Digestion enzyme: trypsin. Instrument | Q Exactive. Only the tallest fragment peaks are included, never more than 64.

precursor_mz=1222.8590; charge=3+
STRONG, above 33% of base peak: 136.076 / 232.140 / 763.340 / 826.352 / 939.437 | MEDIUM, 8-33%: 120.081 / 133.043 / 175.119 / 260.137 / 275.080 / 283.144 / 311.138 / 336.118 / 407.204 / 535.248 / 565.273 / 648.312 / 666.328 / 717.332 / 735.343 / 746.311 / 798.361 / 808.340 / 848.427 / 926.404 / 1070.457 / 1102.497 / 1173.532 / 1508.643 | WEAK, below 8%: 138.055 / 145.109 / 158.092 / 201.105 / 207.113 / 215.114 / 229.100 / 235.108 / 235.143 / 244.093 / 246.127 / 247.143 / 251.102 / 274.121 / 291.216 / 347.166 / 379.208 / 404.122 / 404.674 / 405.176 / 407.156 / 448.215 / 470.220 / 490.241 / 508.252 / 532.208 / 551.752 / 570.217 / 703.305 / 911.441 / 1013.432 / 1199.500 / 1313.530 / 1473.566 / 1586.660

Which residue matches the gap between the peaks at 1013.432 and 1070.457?
A residue mass of 57.021, that of glycine (G), matches the observed gap of 57.025.

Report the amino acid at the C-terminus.
Arginine, written R.

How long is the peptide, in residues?
Residues: 30.

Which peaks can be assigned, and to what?
136.076 → Imm-Y
232.140 → y2
763.340 → y7
939.437 → b7
826.352 → b6
1102.497 → b8
1173.532 → b9
1070.457 → y10
336.118 → int. YGD
648.312 → b5-H2O
120.081 → Imm-F
535.248 → y5
798.361 → a6
808.340 → b6-H2O
175.119 → y1
666.328 → b5
926.404 → y8
311.138 → int. FY
283.144 → int. FY-CO
565.273 → b4
746.311 → y7-NH3
407.204 → b2
275.080 → int. C(+57.02)N
1508.643 → b12
133.043 → Imm-C(cam)
260.137 → b1
1473.566 → y13
207.113 → int. YA-CO
1013.432 → y9
490.241 → b3-H2O
1199.500 → y11
235.108 → int. YA
508.252 → b3
911.441 → a7
347.166 → y3
158.092 → y1-NH3
407.156 → int. AYGD
201.105 → int. PM-CO
404.122 → int. C(+57.02)NE
251.102 → int. SY
532.208 → int. PMSTD
215.114 → y2-NH3
229.100 → int. PM
1313.530 → y12
274.121 → int. C(+57.02)I
379.208 → a2
448.215 → y4
405.176 → int. GSYP
145.109 → whole tag
244.093 → int. NE
246.127 → int. C(+57.02)I-CO
247.143 → int. VF
1586.660 → y14

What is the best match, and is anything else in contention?
(+144.10)-DFTGTC(+57.02)IYAYGDYVFYIC(+57.02)NEGSYPMSTDGR (0.99)

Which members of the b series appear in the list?
b1, b2, b3, b4, b5, b6, b7, b8, b9 and b12.

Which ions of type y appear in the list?
y1, y2, y3, y4, y5, y7, y8, y9, y10, y11, y12, y13 and y14.